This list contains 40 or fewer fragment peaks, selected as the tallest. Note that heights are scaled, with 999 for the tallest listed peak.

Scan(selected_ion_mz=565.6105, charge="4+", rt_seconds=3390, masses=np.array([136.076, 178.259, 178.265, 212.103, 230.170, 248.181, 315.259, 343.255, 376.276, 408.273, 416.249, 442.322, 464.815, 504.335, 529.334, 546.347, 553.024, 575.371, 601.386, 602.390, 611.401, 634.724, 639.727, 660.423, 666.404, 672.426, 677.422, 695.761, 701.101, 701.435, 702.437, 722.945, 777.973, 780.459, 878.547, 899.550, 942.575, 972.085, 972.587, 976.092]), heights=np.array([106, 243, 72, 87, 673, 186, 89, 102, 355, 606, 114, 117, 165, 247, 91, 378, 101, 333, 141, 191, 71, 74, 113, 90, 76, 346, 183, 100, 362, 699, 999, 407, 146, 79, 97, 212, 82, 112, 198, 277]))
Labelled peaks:
376.276 y(1) +K[TMT6plex]
504.335 y(2) +Q
575.371 y(3) +A
899.550 y(6) +PNI
666.404 y(9)^2 +YIR
722.945 y(10)^2 +L
780.459 y(11)^2 +D
639.727 y(12)^3 +K[TMT6plex]
343.255 b(1) +[TMT6plex]-L
408.273 b(3)^2 +K[TMT6plex]D
464.815 b(4)^2 +L
546.347 b(5)^2 +Y
878.547 b(11)^2
942.575 b(12)^2 +Q
672.426 b(7)-NH3^2
777.973 b(9)-NH3^2
315.259 a(1)
212.103 internal PN
136.076 imm. Y
230.170 intact tag
Candidate sequences:
  [TMT6plex]-LK[TMT6plex]DLYIRPNIAQK[TMT6plex] [confident]
Mods: a TMT 6/10/11-plex tag on the N-terminus, a TMT 6/10/11-plex tag on K2 and a TMT 6/10/11-plex tag on K13 | Molecular formula: C96[13C]12H182N23[15N]3O25 | Precursor error: +2.0 ppm | Explained intensity: 52% | Bonds covered: 9 of 12

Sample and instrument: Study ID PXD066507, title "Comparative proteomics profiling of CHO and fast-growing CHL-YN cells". Species: Cricetulus griseus. Experimental condition: tmt channels: CHO-K1-IgG cells, CHL-YN-IgG cells, lung tissue (triplicates); fraction: 23. For digestion, trypsin was used. The peptide ions were fragmented by HCD; the mass spectrometer was Orbitrap Fusion Lumos.